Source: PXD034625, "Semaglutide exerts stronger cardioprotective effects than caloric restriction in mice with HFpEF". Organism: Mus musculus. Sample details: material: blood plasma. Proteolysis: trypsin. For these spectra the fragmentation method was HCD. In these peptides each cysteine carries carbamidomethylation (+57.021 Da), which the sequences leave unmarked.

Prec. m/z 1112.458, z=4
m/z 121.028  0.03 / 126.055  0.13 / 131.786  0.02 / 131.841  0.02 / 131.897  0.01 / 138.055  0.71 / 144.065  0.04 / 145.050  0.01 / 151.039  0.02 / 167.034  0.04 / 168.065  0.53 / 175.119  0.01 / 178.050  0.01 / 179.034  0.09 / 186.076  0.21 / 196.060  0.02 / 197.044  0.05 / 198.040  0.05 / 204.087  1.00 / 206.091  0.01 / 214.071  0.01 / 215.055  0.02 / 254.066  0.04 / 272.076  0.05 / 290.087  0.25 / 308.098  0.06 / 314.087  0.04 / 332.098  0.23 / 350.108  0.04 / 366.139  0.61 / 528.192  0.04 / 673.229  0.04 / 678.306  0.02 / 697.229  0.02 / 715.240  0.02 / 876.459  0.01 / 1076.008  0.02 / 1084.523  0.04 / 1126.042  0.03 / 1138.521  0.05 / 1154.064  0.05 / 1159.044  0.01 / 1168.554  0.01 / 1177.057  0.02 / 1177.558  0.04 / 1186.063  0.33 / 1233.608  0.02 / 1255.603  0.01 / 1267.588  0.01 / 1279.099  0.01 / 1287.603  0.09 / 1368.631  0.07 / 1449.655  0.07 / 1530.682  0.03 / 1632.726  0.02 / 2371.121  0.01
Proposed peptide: no confident match
Measured neutral mass: 4445.803 Da